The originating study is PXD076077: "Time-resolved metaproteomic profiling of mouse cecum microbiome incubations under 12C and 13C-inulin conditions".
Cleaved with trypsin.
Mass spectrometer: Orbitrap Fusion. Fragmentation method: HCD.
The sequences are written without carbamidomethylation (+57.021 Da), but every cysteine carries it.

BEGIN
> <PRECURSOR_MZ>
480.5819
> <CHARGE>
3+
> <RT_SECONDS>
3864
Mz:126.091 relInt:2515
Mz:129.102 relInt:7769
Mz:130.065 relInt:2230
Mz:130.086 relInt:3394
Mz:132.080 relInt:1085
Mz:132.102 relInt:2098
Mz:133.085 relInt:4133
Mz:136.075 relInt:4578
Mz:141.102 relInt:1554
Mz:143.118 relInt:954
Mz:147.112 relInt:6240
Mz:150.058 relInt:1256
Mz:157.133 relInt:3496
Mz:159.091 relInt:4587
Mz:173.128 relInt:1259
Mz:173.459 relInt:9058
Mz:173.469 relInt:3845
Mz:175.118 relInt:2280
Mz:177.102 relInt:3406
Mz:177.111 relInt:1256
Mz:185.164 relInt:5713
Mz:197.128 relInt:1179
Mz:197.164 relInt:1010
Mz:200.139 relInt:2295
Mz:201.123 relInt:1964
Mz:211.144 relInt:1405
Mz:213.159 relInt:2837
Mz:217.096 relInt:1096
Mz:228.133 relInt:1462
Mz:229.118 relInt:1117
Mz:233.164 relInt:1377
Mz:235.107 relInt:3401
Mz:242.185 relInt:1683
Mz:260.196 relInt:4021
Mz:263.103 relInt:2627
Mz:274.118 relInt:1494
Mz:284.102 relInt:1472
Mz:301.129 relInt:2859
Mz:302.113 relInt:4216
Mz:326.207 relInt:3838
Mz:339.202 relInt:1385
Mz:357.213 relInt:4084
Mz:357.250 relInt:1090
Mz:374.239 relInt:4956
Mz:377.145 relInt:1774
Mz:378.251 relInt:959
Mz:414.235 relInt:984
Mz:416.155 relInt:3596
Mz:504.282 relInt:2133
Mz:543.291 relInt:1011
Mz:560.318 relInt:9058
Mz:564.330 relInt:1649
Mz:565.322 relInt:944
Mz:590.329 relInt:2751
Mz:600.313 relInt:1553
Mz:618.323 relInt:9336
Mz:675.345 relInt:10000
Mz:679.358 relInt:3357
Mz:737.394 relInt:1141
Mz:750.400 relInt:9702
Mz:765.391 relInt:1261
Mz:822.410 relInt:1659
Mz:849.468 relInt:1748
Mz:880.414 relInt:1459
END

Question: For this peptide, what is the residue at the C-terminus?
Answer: Lysine (K).

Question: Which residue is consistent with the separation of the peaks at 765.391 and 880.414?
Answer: The distance between the peaks is 115.023, which fits the residue mass of aspartate (D), 115.027.

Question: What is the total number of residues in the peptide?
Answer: The peptide is 12 residues long.

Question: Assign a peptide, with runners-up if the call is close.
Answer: KLDFGGFDWNIK
Match confidence: 0.99

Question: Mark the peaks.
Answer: [(147.112, "y1"), (260.196, "y2"), (374.239, "y3"), (560.318, "y4"), (675.345, "y5"), (822.410, "y6"), (242.185, "b2"), (357.213, "b3"), (504.282, "b4"), (618.323, "b6"), (765.391, "b7"), (880.414, "b8"), (129.102, "y1-H2O"), (130.086, "y1-NH3"), (339.202, "b3-H2O"), (543.291, "b5-H2O"), (600.313, "b6-H2O"), (590.329, "a6"), (737.394, "a7"), (377.145, "DFGG internal"), (416.155, "DWN internal"), (159.091, "imm(W)")]

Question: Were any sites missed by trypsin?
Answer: Uncut after K1; total 1.

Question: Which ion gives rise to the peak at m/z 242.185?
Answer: Peak m/z 242.185 -> b2: the first 2 residues (KL), charge 1+.

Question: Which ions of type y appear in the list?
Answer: y1, y2, y3, y4, y5 and y6.

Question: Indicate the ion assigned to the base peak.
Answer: m/z 675.345 is y5: the last 5 residues (DWNIK), charge 1+.